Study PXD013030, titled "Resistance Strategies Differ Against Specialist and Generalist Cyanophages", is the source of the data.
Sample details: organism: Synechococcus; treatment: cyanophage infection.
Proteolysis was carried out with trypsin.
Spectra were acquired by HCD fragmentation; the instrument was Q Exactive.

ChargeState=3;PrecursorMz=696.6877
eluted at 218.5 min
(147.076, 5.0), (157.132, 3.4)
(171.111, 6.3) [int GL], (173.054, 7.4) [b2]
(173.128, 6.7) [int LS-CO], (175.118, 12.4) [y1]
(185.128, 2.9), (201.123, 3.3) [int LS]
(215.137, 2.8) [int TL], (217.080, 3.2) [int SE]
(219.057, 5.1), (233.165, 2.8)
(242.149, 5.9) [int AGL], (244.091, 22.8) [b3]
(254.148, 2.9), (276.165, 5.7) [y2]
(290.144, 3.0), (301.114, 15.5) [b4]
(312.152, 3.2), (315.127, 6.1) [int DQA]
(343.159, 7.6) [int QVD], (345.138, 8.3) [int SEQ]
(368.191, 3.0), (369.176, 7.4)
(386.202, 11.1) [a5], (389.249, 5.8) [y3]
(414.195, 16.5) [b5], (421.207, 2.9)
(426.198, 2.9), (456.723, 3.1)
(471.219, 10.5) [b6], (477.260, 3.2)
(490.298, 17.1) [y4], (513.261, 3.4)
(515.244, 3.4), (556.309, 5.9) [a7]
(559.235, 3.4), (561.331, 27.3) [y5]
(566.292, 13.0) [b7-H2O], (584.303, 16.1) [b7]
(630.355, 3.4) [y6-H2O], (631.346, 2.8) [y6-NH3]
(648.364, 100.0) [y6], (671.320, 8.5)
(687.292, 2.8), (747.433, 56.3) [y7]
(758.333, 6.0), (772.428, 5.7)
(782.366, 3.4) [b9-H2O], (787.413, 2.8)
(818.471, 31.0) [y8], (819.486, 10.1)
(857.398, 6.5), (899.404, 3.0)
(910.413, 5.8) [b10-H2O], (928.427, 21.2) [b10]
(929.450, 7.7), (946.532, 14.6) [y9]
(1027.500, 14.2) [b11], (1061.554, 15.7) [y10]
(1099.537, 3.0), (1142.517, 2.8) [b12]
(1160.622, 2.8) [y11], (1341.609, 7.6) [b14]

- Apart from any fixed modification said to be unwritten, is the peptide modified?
  Nope.

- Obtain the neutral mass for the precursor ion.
  2087.041 Da, the result of (m/z minus 1.00728) times 3.

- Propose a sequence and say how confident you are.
  DGAGLGLSEQVDQAVSATLTR
Confidence in the match: 99%
Could also be: none